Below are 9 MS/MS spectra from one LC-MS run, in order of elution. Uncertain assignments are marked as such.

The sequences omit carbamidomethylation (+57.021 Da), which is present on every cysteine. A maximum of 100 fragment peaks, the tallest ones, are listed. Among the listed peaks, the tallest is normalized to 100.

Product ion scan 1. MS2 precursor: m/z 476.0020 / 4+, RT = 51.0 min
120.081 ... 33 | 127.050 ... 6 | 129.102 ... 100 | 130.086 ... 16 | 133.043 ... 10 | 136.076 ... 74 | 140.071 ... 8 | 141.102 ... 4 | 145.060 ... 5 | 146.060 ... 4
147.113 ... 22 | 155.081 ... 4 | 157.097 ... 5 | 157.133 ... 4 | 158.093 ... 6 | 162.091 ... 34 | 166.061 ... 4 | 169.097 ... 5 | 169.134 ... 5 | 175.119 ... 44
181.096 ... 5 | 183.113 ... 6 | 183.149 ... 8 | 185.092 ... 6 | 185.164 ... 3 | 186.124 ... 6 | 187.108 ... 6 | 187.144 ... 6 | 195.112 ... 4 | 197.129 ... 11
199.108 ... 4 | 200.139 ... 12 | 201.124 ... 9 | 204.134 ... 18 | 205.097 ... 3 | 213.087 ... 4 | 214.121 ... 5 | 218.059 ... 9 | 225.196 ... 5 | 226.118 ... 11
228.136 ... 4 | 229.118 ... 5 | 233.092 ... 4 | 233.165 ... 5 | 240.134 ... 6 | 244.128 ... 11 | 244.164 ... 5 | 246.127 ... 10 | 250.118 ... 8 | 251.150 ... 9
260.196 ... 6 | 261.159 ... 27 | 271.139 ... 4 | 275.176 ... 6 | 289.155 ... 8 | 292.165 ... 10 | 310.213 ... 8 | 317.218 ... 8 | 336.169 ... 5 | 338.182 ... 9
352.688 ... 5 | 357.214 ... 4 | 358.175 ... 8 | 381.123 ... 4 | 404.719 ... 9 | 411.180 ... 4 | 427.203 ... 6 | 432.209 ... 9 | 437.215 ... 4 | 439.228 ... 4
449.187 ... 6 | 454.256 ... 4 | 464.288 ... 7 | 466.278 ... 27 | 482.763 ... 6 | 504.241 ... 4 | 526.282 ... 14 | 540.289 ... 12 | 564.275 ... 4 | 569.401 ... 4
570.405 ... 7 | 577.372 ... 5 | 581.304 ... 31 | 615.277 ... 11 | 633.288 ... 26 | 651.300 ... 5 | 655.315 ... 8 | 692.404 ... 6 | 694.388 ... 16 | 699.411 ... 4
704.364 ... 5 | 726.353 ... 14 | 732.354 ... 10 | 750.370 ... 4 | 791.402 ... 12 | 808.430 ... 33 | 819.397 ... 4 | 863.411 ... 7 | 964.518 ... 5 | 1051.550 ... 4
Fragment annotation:
175.119	y1 +R
338.182	y2 +Y
466.278	y3 +K
581.304	y4 +D
694.388	y5 +I
808.430	y6 +N
404.719	y6++
454.256	y7++ +V
964.518	y8 +G
482.763	y8++
1051.550	y9 +S
526.282	y9++
651.300	b5
750.370	b6 +V
158.093	y1-NH3
564.275	y4-NH3
791.402	y6-NH3
213.087	b2-H2O
504.241	b4-H2O
633.288	b5-H2O
732.354	b6-H2O
226.118	int. VSG-H2O
244.128	int. VSG
271.139	int. GVN
357.214	int. KEV
358.175	int. SGVN
136.076	Y immonium
Best match: ETYKEVVSGVNIDKYR via the M+1 peak (confident)

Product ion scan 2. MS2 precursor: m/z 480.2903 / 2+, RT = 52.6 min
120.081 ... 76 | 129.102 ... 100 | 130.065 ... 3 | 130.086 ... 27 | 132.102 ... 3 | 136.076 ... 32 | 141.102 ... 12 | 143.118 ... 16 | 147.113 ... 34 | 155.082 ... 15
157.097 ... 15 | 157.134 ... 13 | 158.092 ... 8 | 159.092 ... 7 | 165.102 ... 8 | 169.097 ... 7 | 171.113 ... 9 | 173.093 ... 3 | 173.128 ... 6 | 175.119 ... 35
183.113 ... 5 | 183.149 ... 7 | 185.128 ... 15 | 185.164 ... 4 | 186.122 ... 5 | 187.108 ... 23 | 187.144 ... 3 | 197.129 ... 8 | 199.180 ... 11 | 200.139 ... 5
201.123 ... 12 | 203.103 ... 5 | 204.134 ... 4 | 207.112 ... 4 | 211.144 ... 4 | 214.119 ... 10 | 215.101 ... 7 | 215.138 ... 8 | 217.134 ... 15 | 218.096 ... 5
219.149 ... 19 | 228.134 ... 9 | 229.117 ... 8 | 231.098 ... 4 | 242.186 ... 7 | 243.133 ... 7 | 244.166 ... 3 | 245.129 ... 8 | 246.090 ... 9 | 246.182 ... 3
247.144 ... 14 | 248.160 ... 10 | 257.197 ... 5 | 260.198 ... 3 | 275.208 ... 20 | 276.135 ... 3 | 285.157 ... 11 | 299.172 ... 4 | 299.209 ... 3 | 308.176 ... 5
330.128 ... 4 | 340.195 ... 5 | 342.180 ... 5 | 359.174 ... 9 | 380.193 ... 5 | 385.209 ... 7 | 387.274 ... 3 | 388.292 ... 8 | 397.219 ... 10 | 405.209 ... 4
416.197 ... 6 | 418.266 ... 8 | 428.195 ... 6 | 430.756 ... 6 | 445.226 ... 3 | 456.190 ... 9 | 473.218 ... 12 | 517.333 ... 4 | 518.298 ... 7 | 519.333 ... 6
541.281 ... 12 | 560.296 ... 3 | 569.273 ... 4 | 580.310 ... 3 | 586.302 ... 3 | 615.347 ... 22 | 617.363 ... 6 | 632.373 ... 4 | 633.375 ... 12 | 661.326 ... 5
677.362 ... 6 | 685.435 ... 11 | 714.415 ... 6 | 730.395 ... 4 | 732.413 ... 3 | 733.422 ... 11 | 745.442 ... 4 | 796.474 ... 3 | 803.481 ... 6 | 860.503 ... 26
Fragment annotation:
147.113	y1 +K
275.208	y2 +K
388.292	y3 +I
519.333	y4 +M
633.375	y5 +N
803.481	y7 +GL
860.503	y8 +G
430.756	y8++
157.097	b2 +VG
214.119	b3 +G
130.086	y1-NH3
257.197	y2-H2O
129.102	a2
186.122	a3
228.134	int. GGL
285.157	int. GLN
342.180	int. GGLN
359.174	int. LNM
416.197	int. GLNM
Best match: VGGLNMIKK (confident)

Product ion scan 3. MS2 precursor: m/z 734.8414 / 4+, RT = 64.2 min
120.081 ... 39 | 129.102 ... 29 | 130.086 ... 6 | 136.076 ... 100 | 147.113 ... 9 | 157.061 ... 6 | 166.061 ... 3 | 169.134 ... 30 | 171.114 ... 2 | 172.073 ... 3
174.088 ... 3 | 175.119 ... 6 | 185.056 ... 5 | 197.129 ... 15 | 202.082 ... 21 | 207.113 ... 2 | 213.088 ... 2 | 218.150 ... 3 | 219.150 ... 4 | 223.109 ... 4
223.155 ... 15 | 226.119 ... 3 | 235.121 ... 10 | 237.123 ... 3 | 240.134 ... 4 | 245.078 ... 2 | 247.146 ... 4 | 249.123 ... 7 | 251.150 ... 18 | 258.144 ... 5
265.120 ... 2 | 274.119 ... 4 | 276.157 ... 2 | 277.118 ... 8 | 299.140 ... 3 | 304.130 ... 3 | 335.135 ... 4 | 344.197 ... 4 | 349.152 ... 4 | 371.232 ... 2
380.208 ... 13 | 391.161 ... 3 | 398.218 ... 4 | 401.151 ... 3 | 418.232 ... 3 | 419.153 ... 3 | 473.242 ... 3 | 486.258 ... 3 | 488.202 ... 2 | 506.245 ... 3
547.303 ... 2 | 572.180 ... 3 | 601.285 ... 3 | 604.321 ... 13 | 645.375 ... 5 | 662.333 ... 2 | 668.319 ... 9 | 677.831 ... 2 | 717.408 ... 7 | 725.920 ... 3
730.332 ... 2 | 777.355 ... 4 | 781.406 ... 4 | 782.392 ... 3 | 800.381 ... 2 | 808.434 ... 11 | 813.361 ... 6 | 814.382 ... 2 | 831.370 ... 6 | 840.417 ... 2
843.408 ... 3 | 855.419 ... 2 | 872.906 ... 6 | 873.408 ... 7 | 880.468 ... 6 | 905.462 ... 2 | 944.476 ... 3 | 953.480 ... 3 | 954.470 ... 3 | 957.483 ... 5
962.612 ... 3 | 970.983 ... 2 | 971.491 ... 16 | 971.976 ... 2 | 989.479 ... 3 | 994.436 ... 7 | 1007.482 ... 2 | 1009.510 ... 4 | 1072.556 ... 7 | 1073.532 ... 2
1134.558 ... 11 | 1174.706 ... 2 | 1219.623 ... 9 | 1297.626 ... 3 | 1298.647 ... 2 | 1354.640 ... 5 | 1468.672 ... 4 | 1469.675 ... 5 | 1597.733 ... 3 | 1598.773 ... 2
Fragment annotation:
147.113	y1 +K
276.157	y2 +E
645.375	y5 +NRV
808.434	y6 +Y
971.491	y7 +Y
1134.558	y8 +Y
1297.626	y9 +Y
1354.640	y10 +G
677.831	y10++
1468.672	y11 +N
1597.733	y12 +E
872.906	y13++ +F
371.232	b3 +IKE
486.258	b4 +D
601.285	b5 +D
730.332	b6 +E
831.370	b7 +T
994.436	b8 +Y
129.102	y1-H2O
130.086	y1-NH3
258.144	y2-H2O
953.480	y7-H2O
954.470	y7-NH3
235.121	b4-NH3++
813.361	b7-H2O
169.134	int. PV-CO
172.073	int. NG
197.129	int. PV
219.150	int. VF-CO
237.123	int. TY-CO
245.078	int. ED
247.146	int. VF
249.123	int. FE-CO
265.120	int. TY
277.118	int. FE
335.135	int. NGY
344.197	int. PVF
391.161	int. FEN
473.242	int. PVFE
488.202	int. KEDD
120.081	F immonium
136.076	Y immonium
873.408	y13++ M+1
1469.675	y11 M+1
Best match: IKEDDETYPVFENGYYYYNRVEK via the M+2 peak (tentative); or IKEDDETYPVFEN[Deamidated]GYYYYNRVEK via the M+1 peak (tentative)
A deamidated peptide is hard to tell from a heavier isotope of the unmodified one.

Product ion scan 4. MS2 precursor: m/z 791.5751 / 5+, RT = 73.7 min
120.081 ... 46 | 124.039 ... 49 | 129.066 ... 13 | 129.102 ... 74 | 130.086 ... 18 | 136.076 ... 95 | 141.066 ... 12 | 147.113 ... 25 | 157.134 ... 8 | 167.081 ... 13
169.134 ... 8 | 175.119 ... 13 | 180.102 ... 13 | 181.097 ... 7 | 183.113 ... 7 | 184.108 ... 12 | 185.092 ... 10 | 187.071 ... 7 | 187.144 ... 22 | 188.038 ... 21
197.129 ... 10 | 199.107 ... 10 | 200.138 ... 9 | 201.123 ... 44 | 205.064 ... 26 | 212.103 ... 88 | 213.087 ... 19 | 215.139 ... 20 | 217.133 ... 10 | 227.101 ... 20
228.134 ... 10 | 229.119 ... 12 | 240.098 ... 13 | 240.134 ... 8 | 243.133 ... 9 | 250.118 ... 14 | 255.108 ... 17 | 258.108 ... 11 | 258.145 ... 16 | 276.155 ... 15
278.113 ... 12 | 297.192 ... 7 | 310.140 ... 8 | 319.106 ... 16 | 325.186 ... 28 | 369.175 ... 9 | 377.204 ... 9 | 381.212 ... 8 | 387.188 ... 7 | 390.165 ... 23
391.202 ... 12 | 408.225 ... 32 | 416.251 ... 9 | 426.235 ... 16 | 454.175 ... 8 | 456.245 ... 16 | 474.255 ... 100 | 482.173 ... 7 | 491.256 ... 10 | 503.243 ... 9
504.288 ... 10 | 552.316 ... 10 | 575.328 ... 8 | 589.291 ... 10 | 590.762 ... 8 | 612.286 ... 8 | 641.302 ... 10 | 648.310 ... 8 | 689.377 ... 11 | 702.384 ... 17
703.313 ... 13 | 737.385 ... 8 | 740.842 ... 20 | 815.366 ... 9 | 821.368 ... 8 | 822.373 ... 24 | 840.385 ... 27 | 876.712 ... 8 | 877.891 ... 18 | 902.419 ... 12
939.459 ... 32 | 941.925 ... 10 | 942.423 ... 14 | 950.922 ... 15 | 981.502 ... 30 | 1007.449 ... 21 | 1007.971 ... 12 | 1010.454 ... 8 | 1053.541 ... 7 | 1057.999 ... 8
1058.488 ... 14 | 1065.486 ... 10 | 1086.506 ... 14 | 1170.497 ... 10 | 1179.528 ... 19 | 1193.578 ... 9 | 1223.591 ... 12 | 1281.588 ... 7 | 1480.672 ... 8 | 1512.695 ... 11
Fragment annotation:
147.113	y1 +K
276.155	y2 +E
377.204	y3 +T
474.255	y4 +P
589.291	y5 +D
703.313	y6 +N
840.385	y7 +H
939.459	y8 +V
1086.506	y9 +F
1223.591	y10 +H
612.286	y10++
1480.672	y13 +GEA
740.842	y13++
822.373	y14++ +Y
950.922	y16++ +EQ
1007.449	y17++ +I
1057.999	y18++ +T
205.064	b2 +GM[Oxidation]
319.106	b3 +N
482.173	b4 +Y
1010.454	b9
1512.695	b13
129.102	y1-H2O
130.086	y1-NH3
258.145	y2-H2O
180.102	y3-H2O++
456.245	y4-H2O
229.119	y4-NH3++
877.891	y15-NH3++
941.925	y16-H2O++
942.423	y16-NH3++
141.066	b2-CH4SO
255.108	b3-CH4SO
454.175	a4
181.097	int. PT-H2O
185.092	int. PN[Deamidated]-CO
187.071	int. GE
187.144	int. LT-CO
197.129	int. LT-H2O
199.107	int. PT
200.138	int. KA
213.087	int. PN[Deamidated]
215.139	int. LT
227.101	int. PE
240.098	int. EQ-H2O
243.133	int. EL
250.118	int. NY-CO
258.108	int. EQ
278.113	int. NY
297.192	int. KAP
390.165	int. PEY
426.235	int. KAPE
120.081	F immonium
136.076	Y immonium
Best match: GM[Oxidation]NYSELKAPEYLPN[Deamidated]LTIEQYGEAHFVHNDPTEK via the M+2 peak (leaning); or GM[Oxidation]NYSELKAPEYLPNLTIEQYGEAHFVHNDPTEK via the M+3 peak (doubtful)
A deamidated peptide is hard to tell from a heavier isotope of the unmodified one.

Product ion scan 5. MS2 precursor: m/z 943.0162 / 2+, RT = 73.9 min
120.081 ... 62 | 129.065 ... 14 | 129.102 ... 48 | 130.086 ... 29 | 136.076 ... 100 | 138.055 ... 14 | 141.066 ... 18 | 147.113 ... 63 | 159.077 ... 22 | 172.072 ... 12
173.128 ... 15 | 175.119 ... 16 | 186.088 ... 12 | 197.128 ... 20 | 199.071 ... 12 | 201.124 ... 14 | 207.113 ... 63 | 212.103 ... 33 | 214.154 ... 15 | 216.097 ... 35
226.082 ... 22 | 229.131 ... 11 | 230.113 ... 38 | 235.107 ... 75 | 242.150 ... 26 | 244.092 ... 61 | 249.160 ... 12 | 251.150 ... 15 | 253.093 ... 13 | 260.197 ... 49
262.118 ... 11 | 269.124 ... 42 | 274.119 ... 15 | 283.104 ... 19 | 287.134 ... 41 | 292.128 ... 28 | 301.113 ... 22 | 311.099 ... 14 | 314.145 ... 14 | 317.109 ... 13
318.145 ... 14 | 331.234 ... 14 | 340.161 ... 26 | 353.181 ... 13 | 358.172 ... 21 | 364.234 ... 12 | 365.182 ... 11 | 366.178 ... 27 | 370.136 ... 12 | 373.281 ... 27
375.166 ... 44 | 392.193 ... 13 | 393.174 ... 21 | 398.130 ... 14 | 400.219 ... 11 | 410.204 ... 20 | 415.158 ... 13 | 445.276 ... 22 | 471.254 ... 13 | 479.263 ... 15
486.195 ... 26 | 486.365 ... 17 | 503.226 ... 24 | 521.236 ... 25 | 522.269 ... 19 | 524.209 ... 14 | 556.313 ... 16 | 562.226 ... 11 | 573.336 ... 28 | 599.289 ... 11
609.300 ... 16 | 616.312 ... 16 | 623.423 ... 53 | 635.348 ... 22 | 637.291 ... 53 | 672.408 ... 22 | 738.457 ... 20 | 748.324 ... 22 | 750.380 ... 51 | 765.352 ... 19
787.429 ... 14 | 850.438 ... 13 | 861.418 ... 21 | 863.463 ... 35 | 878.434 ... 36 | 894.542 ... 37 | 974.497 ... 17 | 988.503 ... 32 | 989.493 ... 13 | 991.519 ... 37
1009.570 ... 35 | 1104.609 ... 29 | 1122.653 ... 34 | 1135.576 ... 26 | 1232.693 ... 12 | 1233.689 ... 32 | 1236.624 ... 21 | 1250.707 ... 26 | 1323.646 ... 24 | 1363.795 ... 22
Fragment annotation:
147.113	y1 +K
260.197	y2 +L
373.281	y3 +I
486.365	y4 +L
623.423	y5 +H
738.457	y6 +D
894.542	y8 +GV
1009.570	y9 +D
1122.653	y10 +I
1250.707	y11 +Q
1363.795	y12 +I
235.107	b2 +YA
292.128	b3 +G
393.174	b4 +T
521.236	b5 +Q
129.102	y1-H2O
130.086	y1-NH3
1232.693	y11-H2O
1233.689	y11-NH3
274.119	b3-H2O
375.166	b4-H2O
503.226	b5-H2O
616.312	b6-H2O
207.113	a2
365.182	a4
212.103	int. AGT-H2O
230.113	int. AGT
269.124	int. GTQ-H2O
287.134	int. GTQ
358.172	int. AGTQ
364.234	int. HLI
366.178	int. DHL
400.219	int. GTQI
471.254	int. TQIQ
479.263	int. DHLI
136.076	Y immonium
Best match: YAGTQIQIDGVDHLILK via the M+1 peak (confident)

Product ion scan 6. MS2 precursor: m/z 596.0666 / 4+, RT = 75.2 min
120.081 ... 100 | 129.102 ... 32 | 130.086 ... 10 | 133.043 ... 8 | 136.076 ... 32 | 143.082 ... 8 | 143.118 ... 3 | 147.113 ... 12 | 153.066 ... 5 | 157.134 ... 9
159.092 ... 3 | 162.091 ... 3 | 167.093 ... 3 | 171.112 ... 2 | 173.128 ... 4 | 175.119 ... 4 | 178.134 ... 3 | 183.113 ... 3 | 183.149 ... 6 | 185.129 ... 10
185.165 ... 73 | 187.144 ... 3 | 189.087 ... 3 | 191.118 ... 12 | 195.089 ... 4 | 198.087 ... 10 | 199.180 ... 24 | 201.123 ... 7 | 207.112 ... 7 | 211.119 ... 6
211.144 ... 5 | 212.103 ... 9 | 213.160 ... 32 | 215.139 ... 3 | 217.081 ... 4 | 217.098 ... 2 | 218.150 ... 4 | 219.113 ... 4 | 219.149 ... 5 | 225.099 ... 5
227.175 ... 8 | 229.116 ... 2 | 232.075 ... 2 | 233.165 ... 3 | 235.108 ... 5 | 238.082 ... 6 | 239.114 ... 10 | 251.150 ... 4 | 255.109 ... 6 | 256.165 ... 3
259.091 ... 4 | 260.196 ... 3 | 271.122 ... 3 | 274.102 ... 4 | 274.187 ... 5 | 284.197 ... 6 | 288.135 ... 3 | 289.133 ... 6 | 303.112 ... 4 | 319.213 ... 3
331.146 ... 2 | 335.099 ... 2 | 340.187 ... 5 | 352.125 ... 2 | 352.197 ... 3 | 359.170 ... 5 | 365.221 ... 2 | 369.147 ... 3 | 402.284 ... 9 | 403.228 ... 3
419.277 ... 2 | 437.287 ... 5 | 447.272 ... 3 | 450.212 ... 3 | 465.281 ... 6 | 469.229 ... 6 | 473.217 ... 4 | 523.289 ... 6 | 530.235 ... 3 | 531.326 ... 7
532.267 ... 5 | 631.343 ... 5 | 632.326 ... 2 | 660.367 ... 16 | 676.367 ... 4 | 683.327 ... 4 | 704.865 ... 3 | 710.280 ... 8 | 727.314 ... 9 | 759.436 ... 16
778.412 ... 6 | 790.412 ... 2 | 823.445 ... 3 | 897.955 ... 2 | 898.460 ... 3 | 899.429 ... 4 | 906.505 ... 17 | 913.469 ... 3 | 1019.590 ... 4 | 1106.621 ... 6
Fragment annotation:
147.113	y1 +K
402.284	y3 +VR
531.326	y4 +E
660.367	y5 +E
759.436	y6 +V
906.505	y7 +F
1019.590	y8 +L
1106.621	y9 +S
213.160	b2 +VL
284.197	b3 +A
129.102	y1-H2O
130.086	y1-NH3
185.165	a2
143.082	int. AA
157.134	int. LA-CO
173.128	int. SL-CO
183.113	int. SL-H2O
183.149	int. PL-CO
185.129	int. LA
201.123	int. SL
211.144	int. PL
232.075	int. AC
256.165	int. LAA
259.091	int. EE
289.133	int. CK
303.112	int. AAC
340.187	int. PLE
469.229	int. PLEE
120.081	F immonium
133.043	C(cam) immonium
136.076	Y immonium
Best match: VLAACKPLEEYSLFVEEVRK via the M+1 peak (fairly confident)

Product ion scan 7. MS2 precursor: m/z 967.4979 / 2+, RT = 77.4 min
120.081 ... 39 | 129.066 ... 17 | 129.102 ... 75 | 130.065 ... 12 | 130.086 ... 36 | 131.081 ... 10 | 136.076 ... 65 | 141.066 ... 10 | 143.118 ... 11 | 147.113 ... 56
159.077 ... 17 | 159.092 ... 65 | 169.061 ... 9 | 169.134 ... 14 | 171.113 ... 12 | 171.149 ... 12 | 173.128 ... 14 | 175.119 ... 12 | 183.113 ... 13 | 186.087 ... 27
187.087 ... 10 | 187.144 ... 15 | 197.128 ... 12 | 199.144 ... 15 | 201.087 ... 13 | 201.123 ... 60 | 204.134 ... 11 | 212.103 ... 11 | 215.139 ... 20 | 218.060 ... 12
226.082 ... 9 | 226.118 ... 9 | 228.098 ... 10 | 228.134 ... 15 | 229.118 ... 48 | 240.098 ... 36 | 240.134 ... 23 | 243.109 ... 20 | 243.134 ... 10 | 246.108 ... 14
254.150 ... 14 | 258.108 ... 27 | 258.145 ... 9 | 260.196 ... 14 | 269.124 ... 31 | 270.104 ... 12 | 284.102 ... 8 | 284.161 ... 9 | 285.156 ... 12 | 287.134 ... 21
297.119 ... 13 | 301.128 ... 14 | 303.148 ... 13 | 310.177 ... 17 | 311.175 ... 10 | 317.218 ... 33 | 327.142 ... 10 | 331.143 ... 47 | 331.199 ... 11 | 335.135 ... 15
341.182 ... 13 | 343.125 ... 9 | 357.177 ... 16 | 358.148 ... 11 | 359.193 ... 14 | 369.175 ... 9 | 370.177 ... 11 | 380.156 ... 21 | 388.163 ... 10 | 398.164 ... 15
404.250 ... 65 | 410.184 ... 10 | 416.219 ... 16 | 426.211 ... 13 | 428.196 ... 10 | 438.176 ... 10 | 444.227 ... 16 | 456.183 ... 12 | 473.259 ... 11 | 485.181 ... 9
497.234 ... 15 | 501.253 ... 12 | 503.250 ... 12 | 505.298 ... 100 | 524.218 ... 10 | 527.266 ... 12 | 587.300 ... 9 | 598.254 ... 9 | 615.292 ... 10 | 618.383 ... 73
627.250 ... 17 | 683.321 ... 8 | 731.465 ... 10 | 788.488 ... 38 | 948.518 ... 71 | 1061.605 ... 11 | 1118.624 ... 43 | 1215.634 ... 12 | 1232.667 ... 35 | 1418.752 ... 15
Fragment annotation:
147.113	y1 +K
260.196	y2 +L
317.218	y3 +G
404.250	y4 +S
505.298	y5 +T
618.383	y6 +I
731.465	y7 +I
788.488	y8 +G
948.518	y9 +C
1061.605	y10 +I
1118.624	y11 +G
1232.667	y12 +N
1418.752	y13 +W
229.118	b2 +VE
357.177	b3 +Q
129.102	y1-H2O
130.086	y1-NH3
1215.634	y12-NH3
497.234	b5-H2O
683.321	b6-H2O
201.123	a2
228.098	int. TSG-H2O
240.134	int. SGL-H2O
246.108	int. TSG
258.145	int. SGL
269.124	int. QGT-H2O
285.156	int. NGI
287.134	int. QGT
331.143	int. GIC
359.193	int. ITSG
388.163	int. GICG
444.227	int. ICGI
159.092	W immonium
Best match: VEQGTWNGICGIITSGLK via the M+1 peak (confident)

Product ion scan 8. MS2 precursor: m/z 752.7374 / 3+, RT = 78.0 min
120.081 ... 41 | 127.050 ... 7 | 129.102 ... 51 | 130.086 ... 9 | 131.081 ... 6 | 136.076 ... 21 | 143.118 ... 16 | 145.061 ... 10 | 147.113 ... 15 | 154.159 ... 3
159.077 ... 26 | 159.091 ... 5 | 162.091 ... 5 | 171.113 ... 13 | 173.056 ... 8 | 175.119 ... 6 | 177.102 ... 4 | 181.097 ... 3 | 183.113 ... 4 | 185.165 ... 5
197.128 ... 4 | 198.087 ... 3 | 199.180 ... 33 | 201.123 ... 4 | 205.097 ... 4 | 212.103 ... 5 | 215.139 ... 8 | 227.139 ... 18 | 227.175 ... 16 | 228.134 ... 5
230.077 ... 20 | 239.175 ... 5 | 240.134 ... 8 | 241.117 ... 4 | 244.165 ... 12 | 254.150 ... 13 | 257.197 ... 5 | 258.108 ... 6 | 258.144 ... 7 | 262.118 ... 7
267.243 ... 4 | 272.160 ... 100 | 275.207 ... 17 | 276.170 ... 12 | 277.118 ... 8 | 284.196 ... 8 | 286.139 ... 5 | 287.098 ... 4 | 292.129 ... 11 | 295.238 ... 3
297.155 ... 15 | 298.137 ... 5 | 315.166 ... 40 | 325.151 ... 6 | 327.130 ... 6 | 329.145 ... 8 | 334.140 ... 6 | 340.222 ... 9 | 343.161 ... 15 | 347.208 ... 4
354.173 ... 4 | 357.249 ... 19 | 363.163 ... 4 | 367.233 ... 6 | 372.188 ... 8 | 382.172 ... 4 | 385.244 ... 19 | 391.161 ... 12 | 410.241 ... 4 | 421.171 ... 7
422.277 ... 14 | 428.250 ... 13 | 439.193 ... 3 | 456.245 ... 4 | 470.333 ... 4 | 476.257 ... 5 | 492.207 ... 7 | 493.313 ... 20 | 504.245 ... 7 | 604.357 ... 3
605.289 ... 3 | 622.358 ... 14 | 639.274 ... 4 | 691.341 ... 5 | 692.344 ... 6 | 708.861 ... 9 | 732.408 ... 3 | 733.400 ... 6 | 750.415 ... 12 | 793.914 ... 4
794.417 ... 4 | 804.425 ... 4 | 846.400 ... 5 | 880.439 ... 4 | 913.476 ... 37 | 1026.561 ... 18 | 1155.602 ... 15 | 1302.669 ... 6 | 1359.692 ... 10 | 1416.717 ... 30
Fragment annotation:
147.113	y1 +K
275.207	y2 +K
422.277	y3 +F
493.313	y4 +A
622.358	y5 +E
750.415	y6 +Q
913.476	y7 +Y
1026.561	y8 +I
1155.602	y9 +E
1302.669	y10 +F
1359.692	y11 +G
1416.717	y12 +G
708.861	y12++
793.914	y14++ +GI
159.077	b2 +TG
272.160	b3 +I
385.244	b4 +I
129.102	y1-H2O
130.086	y1-NH3
257.197	y2-H2O
732.408	y6-H2O
254.150	b3-H2O
367.233	b4-H2O
131.081	a2
244.165	a3
357.249	a4
143.118	int. GI-CO
145.061	int. GN[Deamidated]-CO
171.113	int. GI
173.056	int. GN[Deamidated]
177.102	int. GF-CO
199.180	int. II-CO
205.097	int. GF
227.175	int. II
228.134	int. GIG
230.077	int. GN[Deamidated]G
258.108	int. QE
262.118	int. GGF
276.170	int. FK
277.118	int. FE
284.196	int. GII
286.139	int. LGN[Deamidated]
292.129	int. YQ
329.145	int. QEA
334.140	int. GFE
343.161	int. LGN[Deamidated]G
347.208	int. AFK
391.161	int. GGFE
421.171	int. YQE
492.207	int. YQEA
120.081	F immonium
136.076	Y immonium
794.417	y14++ M+1
Best match: TGIILGN[Deamidated]GIGGFEIYQEAFKK (fairly confident)

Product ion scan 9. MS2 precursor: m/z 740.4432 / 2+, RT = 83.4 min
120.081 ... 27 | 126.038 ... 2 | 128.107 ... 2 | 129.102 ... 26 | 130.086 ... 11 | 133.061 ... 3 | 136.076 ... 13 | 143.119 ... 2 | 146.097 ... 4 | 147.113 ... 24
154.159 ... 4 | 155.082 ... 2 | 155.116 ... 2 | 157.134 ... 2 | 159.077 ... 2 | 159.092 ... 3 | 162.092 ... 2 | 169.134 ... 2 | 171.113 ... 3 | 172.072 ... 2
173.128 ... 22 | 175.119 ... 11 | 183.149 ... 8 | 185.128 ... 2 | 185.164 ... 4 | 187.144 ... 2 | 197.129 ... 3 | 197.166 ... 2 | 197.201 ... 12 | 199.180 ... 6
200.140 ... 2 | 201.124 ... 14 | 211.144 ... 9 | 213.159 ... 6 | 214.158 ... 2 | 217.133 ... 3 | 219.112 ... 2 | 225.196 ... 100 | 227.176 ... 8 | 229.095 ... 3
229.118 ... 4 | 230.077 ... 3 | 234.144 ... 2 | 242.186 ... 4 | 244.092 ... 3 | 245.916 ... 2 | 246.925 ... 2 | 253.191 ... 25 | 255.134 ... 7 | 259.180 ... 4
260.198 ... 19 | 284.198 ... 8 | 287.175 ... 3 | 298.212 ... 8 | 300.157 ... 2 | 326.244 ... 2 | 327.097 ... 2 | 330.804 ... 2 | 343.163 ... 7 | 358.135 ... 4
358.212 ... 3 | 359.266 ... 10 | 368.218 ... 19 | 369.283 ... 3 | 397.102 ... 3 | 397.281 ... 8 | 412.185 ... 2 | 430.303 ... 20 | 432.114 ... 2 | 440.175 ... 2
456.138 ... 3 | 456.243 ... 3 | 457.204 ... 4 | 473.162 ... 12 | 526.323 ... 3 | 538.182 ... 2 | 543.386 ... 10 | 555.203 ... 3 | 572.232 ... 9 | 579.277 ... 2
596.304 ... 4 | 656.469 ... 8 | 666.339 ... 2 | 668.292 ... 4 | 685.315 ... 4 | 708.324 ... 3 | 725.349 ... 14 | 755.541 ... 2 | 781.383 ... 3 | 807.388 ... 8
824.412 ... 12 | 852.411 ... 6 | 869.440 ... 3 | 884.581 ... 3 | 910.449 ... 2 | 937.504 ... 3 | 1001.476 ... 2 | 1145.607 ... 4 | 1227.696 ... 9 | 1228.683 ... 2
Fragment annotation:
147.113	y1 +K
260.198	y2 +L
359.266	y3 +V
430.303	y4 +A
543.386	y5 +L
656.469	y6 +L
755.541	y7 +V
884.581	y8 +E
1227.696	y11 +DNN
253.191	b2 +[Delta:H(2)C(2)]-IL
368.218	b3 +D
596.304	b5 +NN
725.349	b6 +E
824.412	b7 +V
937.504	b8 +L
129.102	y1-H2O
130.086	y1-NH3
242.186	y2-H2O
579.277	b5-NH3
708.324	b6-NH3
807.388	b7-NH3
225.196	a2
143.119	int. AV-CO
157.134	int. LA-CO
171.113	int. AV
185.128	int. LA
185.164	int. VL-CO
199.180	int. LL-CO
201.124	int. LD-CO
213.159	int. VL
227.176	int. LL
229.095	int. NN
229.118	int. LD
230.077	int. DN
244.092	int. NE
284.198	int. LAV
298.212	int. LLA
326.244	int. VLL
343.163	int. LDN
358.135	int. NNE
397.281	int. VLLA
456.243	int. NEVL
457.204	int. LDNN
473.162	int. DNNE
Best match: [Delta:H(2)C(2)]-ILDNNEVLLAVLK (fairly confident)

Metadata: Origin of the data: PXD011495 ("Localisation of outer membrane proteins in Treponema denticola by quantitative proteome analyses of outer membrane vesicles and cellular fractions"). organism=Treponema denticola ATCC 35405. Sample conditions: strain: ATCC 35405. The digest was prepared with trypsin. Measured on Q Exactive.